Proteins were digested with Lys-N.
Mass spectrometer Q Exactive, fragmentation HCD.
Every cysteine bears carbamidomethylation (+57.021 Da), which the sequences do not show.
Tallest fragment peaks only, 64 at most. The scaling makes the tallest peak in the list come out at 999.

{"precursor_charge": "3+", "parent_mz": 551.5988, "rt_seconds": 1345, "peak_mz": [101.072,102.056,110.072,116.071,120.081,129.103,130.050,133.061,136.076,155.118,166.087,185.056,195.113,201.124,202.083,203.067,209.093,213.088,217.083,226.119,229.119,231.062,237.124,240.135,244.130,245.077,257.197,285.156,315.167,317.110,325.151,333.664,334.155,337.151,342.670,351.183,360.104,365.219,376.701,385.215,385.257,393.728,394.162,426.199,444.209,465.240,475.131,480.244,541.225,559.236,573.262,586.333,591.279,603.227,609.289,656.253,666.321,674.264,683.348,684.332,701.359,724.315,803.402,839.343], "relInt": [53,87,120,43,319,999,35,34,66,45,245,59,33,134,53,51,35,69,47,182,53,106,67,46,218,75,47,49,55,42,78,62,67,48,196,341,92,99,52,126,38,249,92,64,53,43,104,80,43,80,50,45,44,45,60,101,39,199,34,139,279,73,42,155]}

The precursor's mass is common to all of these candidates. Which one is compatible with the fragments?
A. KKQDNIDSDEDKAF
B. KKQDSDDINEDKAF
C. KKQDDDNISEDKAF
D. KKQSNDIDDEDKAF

Option D, KKQSNDIDDEDKAF. In terms of matched b and y ions, the counts are 10 for A, 8 for B, 8 for C and 14 for D.

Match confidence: 99%
Fragment assignments: imm(Q) (101.072), imm(E) (102.056), imm(F) (120.081), b2 2+ (129.103), y1 (166.087), DI-CO internal (201.124), SN internal (202.083), DD-CO internal (203.067), DE-CO internal (217.083), DI internal (229.119), DD internal (231.062), y2 (237.124), DK internal (244.130), DE internal (245.077), b2 (257.197), b5-NH3 2+ (285.156), DKA internal (315.167), SND internal (317.110), b6-NH3 2+ (342.670), b6 2+ (351.183), DDE internal (360.104), y3 (365.219), b3 (385.257), EDKA internal (444.209), b8 2+ (465.240), DDED internal (475.131), y4 (480.244), b5 (586.333), y5-H2O (591.279), y5 (609.289), b6-H2O (683.348), b6-NH3 (684.332), b6 (701.359), y6 (724.315), y7 (839.343)